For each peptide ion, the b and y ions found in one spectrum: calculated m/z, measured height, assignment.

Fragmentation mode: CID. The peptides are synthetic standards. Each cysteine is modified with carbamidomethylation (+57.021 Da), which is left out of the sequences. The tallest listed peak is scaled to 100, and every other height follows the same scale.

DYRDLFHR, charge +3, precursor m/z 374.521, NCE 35
'156.59' '15' = y2^2+
'175.12' '18' = y1
'218.10' '1' = b3^2+
'230.13' '24' = y3^2+
'275.62' '12' = b4^2+
'279.10' '4' = b2
'286.67' '94' = y4^2+
'312.18' '100' = y2
'332.16' '8' = b5^2+
'344.18' '2' = y5^2+
'405.69' '4' = b6^2+
'422.23' '29' = y6^2+
'435.20' '14' = b3
'459.25' '70' = y3
'474.22' '5' = b7^2+
'503.76' '13' = y7^2+
'550.23' '68' = b4
'572.33' '2' = y4
'663.31' '38' = b5
'687.36' '1' = y5
'810.38' '6' = b6

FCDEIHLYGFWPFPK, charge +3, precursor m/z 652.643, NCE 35
'196.12' '1' = y3^2+
'244.17' '4' = y2
'308.11' '10' = b2
'337.69' '1' = y5^2+
'391.23' '1' = y3
'401.66' '10' = b6^2+
'411.22' '1' = y6^2+
'423.13' '2' = b3
'439.73' '1' = y7^2+
'458.21' '6' = b7^2+
'488.29' '9' = y4
'539.74' '5' = b8^2+
'552.18' '4' = b4
'568.25' '2' = b9^2+
'577.81' '2' = y9^2+
'641.78' '4' = b10^2+
'646.33' '5' = y10^2+
'665.26' '1' = b5
'674.37' '6' = y5
'702.88' '17' = y11^2+
'734.82' '3' = b11^2+
'767.40' '6' = y12^2+
'783.35' '3' = b12^2+
'802.32' '6' = b6
'821.43' '3' = y6
'824.91' '100' = y13^2+
'856.88' '3' = b13^2+
'878.46' '15' = y7
'904.93' '36' = y14^2+
'905.41' '36' = b14^2+
'915.40' '3' = b7
'1041.52' '14' = y8
'1078.47' '1' = b8
'1135.49' '1' = b9
'1154.60' '4' = y9
'1282.56' '2' = b10
'1291.66' '1' = y10
'1404.75' '1' = y11
'1468.64' '1' = b11
'1565.69' '1' = b12

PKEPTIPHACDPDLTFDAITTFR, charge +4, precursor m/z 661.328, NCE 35
'212.12' '1' = y3^2+
'226.15' '3' = b2
'277.15' '1' = b5^2+
'319.19' '3' = y5^2+
'322.19' '12' = y2
'324.52' '2' = b9^3+
'333.69' '1' = b6^2+
'355.20' '4' = b3
'377.86' '1' = b10^3+
'382.22' '3' = b7^2+
'412.22' '2' = y7^2+
'416.20' '3' = b11^3+
'423.24' '39' = y3
'450.75' '2' = b8^2+
'452.25' '1' = b4
'485.75' '12' = y8^2+
'486.27' '10' = b9^2+
'524.28' '100' = y4
'524.59' '100' = b14^3+
'536.28' '7' = y9^2+
'553.30' '7' = b5
'558.27' '17' = b15^3+
'566.28' '7' = b10^2+
'607.29' '15' = b16^3+
'623.80' '27' = b11^2+
'627.29' '7' = y16^3+
'637.37' '53' = y5
'645.64' '68' = b17^3+
'650.33' '22' = y11^2+
'666.38' '1' = b6
'669.32' '42' = b18^3+
'672.32' '3' = b12^2+
'698.86' '11' = y12^2+
'707.01' '65' = b19^3+
'708.40' '42' = y6
'729.84' '10' = b13^2+
'740.69' '70' = b20^3+
'756.37' '6' = y13^2+
'763.37' '13' = y20^3+
'763.43' '13' = b7
'786.38' '48' = b14^2+
'806.39' '18' = y21^3+
'823.40' '37' = b22^3+
'823.43' '37' = y7
'836.90' '61' = b15^2+
'849.08' '4' = y22^3+
'871.91' '12' = y15^2+
'900.49' '2' = b8
'910.44' '10' = b16^2+
'940.44' '1' = y16^2+
'967.95' '21' = b17^2+
'970.50' '12' = y8
'971.53' '5' = b9
'1003.47' '64' = b18^2+
'1045.50' '4' = y18^2+
'1060.01' '8' = b19^2+
'1071.55' '2' = y9
'1096.03' '1' = y19^2+
'1110.54' '2' = b20^2+
'1131.56' '1' = b10
'1144.55' '1' = y20^2+
'1161.06' '1' = b21^2+
'1234.59' '1' = b22^2+
'1246.59' '1' = b11
'1299.66' '1' = y11
'1343.64' '1' = b12
'1571.75' '1' = b14

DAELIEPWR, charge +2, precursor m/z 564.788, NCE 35
'175.12' '1' = y1
'187.07' '5' = b2
'294.15' '1' = y4^2+
'316.11' '18' = b3
'350.69' '1' = y5^2+
'361.20' '1' = y2
'429.20' '45' = b4
'458.25' '41' = y3
'471.76' '15' = y7^2+
'507.27' '1' = y8^2+
'542.28' '79' = b5
'587.29' '100' = y4
'671.32' '32' = b6
'700.38' '64' = y5
'768.38' '1' = b7
'813.46' '24' = y6
'942.50' '3' = y7
'954.46' '3' = b8

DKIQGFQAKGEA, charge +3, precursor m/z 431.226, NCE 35
'179.11' '1' = b3^2+
'219.10' '2' = y2
'238.13' '2' = y5^2+
'243.14' '8' = b4^2+
'244.13' '10' = b2
'271.65' '3' = b5^2+
'276.12' '5' = y3
'302.16' '21' = y6^2+
'345.18' '40' = b6^2+
'357.21' '9' = b3
'375.69' '13' = y7^2+
'404.20' '52' = y8^2+
'404.21' '52' = y4
'409.21' '61' = b7^2+
'444.73' '10' = b8^2+
'468.23' '25' = y9^2+
'475.25' '100' = y5
'485.27' '27' = b4
'508.78' '9' = b9^2+
'524.77' '22' = y10^2+
'537.29' '5' = b10^2+
'542.29' '20' = b5
'601.81' '81' = b11^2+
'603.31' '97' = y6
'689.36' '19' = b6
'750.38' '1' = y7
'807.40' '4' = y8
'817.42' '1' = b7
'888.46' '1' = b8
'1016.55' '1' = b9
'1073.57' '1' = b10

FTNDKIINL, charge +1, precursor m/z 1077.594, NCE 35
'359.23' '1' = y3
'363.17' '1' = b3
'472.31' '1' = y4
'478.19' '13' = b4
'600.41' '6' = y5
'606.29' '25' = b5
'715.43' '4' = y6
'719.37' '86' = b6
'829.48' '4' = y7
'832.46' '100' = b7
'930.53' '2' = y8
'946.50' '39' = b8

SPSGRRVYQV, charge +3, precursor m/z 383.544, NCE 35
'118.09' '2' = y1
'185.09' '6' = b2
'243.13' '1' = b5^2+
'246.14' '1' = y2
'272.12' '1' = b3
'321.18' '1' = b6^2+
'329.15' '2' = b4
'370.71' '1' = b7^2+
'409.21' '1' = y3
'410.74' '1' = y6^2+
'439.25' '2' = y7^2+
'452.24' '4' = b8^2+
'482.77' '26' = y8^2+
'485.25' '1' = b5
'516.27' '100' = b9^2+
'531.30' '10' = y9^2+
'641.35' '1' = b6

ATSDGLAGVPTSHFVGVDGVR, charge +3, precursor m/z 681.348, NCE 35
'260.12' '1' = b3
'274.19' '1' = y2
'301.67' '1' = y6^2+
'331.21' '4' = y3
'351.20' '1' = y7^2+
'375.15' '2' = b4
'432.17' '2' = b5
'446.24' '2' = y4
'493.26' '2' = y9^2+
'545.26' '13' = b6
'545.30' '13' = y5
'587.30' '3' = y11^2+
'602.33' '9' = y6
'616.29' '20' = b7
'635.83' '91' = y12^2+
'673.32' '11' = b8
'685.36' '1' = y13^2+
'701.39' '4' = y7
'713.88' '87' = y14^2+
'720.86' '3' = b15^2+
'749.37' '100' = b16^2+
'749.39' '100' = y15^2+
'772.38' '15' = b9
'798.90' '2' = b17^2+
'805.94' '17' = y16^2+
'834.45' '46' = y17^2+
'848.46' '3' = y8
'856.42' '4' = b18^2+
'869.44' '3' = b10
'884.93' '2' = b19^2+
'891.96' '14' = y18^2+
'934.46' '1' = b20^2+
'935.48' '44' = y19^2+
'970.48' '1' = b11
'985.52' '4' = y9
'986.00' '4' = y20^2+
'1057.52' '1' = b12
'1072.55' '1' = y10
'1173.60' '2' = y11
'1194.57' '1' = b13
'1270.65' '1' = y12

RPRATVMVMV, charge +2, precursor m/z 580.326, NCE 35
'249.13' '7' = y2
'254.16' '6' = b2
'291.68' '1' = b5^2+
'341.21' '3' = b6^2+
'348.20' '2' = y3
'406.73' '13' = b7^2+
'410.26' '4' = b3
'456.27' '35' = b8^2+
'479.24' '2' = y4
'481.30' '8' = b4
'502.27' '5' = y9^2+
'521.79' '100' = b9^2+
'679.35' '1' = y6
'681.42' '1' = b6
'750.39' '4' = y7
'812.46' '5' = b7
'906.49' '7' = y8
'911.52' '5' = b8
'1003.54' '5' = y9
'1042.56' '5' = b9

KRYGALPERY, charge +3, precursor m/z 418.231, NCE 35
'143.11' '1' = b2^2+
'182.08' '4' = y1
'234.12' '1' = y3^2+
'253.15' '1' = b4^2+
'282.64' '81' = y4^2+
'285.20' '2' = b2
'288.67' '3' = b5^2+
'338.18' '4' = y2
'339.18' '4' = y5^2+
'345.21' '74' = b6^2+
'393.73' '2' = b7^2+
'448.27' '1' = b3
'458.26' '2' = b8^2+
'467.22' '9' = y3
'484.75' '1' = y8^2+
'505.29' '2' = b4
'536.31' '8' = b9^2+
'562.80' '4' = y9^2+
'564.28' '100' = y4
'576.33' '6' = b5
'677.36' '2' = y5
'689.41' '14' = b6
'748.40' '1' = y6
'805.42' '1' = y7
'915.50' '1' = b8
'968.48' '1' = y8

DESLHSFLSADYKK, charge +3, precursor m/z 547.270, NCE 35
'219.64' '1' = y3^2+
'245.08' '12' = b2
'275.21' '1' = y2
'277.15' '1' = y4^2+
'291.63' '1' = b5^2+
'312.67' '3' = y5^2+
'332.11' '3' = b3
'356.19' '11' = y6^2+
'408.68' '1' = b7^2+
'412.73' '4' = y7^2+
'438.27' '9' = y3
'445.19' '1' = b4
'465.22' '7' = b8^2+
'486.26' '1' = y8^2+
'529.78' '7' = y9^2+
'553.30' '5' = y4
'582.25' '3' = b5
'598.31' '19' = y10^2+
'601.77' '2' = b11^2+
'624.34' '12' = y5
'654.85' '13' = y11^2+
'669.28' '1' = b6
'683.30' '2' = b12^2+
'698.37' '100' = y12^2+
'711.37' '33' = y6
'747.35' '2' = b13^2+
'762.89' '1' = y13^2+
'816.35' '10' = b7
'824.45' '5' = y7
'929.44' '7' = b8
'971.52' '1' = y8
'1016.47' '1' = b9
'1058.55' '1' = y9
'1087.51' '1' = b10
'1195.61' '1' = y10
'1202.53' '1' = b11
'1365.60' '1' = b12

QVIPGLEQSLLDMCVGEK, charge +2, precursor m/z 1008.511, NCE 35
'333.18' '1' = y3
'341.22' '3' = b3
'432.25' '1' = y4
'438.27' '1' = b4
'495.29' '1' = b5
'576.28' '1' = y10^2+
'592.28' '2' = y5
'608.38' '1' = b6
'640.30' '1' = y11^2+
'723.32' '5' = y6
'737.42' '1' = b7
'761.37' '1' = y13^2+
'838.34' '100' = y7
'838.41' '100' = y15^2+
'865.48' '1' = b8
'894.95' '20' = y16^2+
'944.48' '1' = y17^2+
'951.43' '5' = y8
'952.51' '3' = b9
'1064.51' '2' = y9
'1065.59' '3' = b10
'1151.54' '4' = y10
'1178.68' '2' = b11
'1279.60' '3' = y11
'1293.70' '1' = b12
'1408.64' '5' = y12
'1424.75' '1' = b13
'1521.73' '1' = y13
'1578.75' '1' = y14
'1584.78' '1' = b14
'1675.80' '19' = y15
'1683.84' '1' = b15
'1740.87' '1' = b16
'1788.89' '1' = y16
'1869.91' '1' = b17
'1887.96' '1' = y17

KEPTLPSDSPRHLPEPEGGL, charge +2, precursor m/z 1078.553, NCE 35
'355.20' '1' = b3
'375.19' '1' = y4
'456.25' '1' = b4
'472.24' '17' = y5
'569.33' '13' = b5
'601.28' '1' = y6
'601.32' '1' = y11^2+
'644.84' '1' = y12^2+
'666.38' '1' = b6
'673.35' '1' = b12^2+
'698.34' '19' = y7
'702.35' '1' = y13^2+
'729.89' '1' = b13^2+
'745.87' '1' = y14^2+
'753.41' '1' = b7
'794.39' '17' = y15^2+
'811.42' '5' = y8
'842.94' '8' = b15^2+
'850.93' '8' = y16^2+
'868.44' '35' = b8
'891.46' '2' = b16^2+
'901.46' '2' = y17^2+
'948.48' '4' = y9
'949.98' '100' = y18^2+
'955.98' '10' = b17^2+
'984.49' '4' = b18^2+
'1013.01' '8' = b19^2+
'1014.51' '12' = y19^2+
'1052.53' '1' = b10
'1104.58' '3' = y10
'1201.63' '16' = y11
'1208.63' '2' = b11
'1288.66' '53' = y12
'1345.69' '3' = b12
'1403.69' '2' = y13
'1458.77' '14' = b13
'1490.72' '2' = y14
'1555.82' '1' = b14
'1587.78' '53' = y15
'1684.87' '8' = b15
'1700.86' '2' = y16
'1801.91' '1' = y17
'1898.96' '2' = y18
'1910.96' '1' = b17

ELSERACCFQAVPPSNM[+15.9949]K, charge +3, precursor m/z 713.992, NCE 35
'243.13' '1' = b2
'248.12' '1' = y4^2+
'294.15' '1' = y2
'296.64' '1' = y5^2+
'308.16' '1' = b5^2+
'330.17' '1' = b3
'345.17' '10' = y6^2+
'394.70' '1' = y7^2+
'408.19' '1' = y3
'430.22' '2' = y8^2+
'459.21' '1' = b4
'494.25' '1' = y9^2+
'495.22' '2' = y4
'503.71' '1' = b8^2+
'577.24' '4' = b9^2+
'592.28' '13' = y5
'615.31' '3' = b5
'641.27' '11' = b10^2+
'647.80' '7' = y11^2+
'676.79' '48' = b11^2+
'686.35' '12' = b6
'689.33' '100' = y6
'726.32' '42' = b12^2+
'727.81' '2' = y12^2+
'763.33' '2' = y13^2+
'788.40' '11' = y7
'823.38' '3' = b14^2+
'846.38' '4' = b7
'859.43' '10' = y8
'866.89' '1' = b15^2+
'905.91' '1' = y15^2+
'923.91' '3' = b16^2+
'949.42' '4' = y16^2+
'987.49' '3' = y9
'997.43' '1' = b17^2+
'1005.96' '2' = y17^2+
'1006.41' '3' = b8
'1134.56' '1' = y10
'1153.48' '2' = b9
'1281.54' '1' = b10
'1352.57' '1' = b11
'1451.64' '5' = b12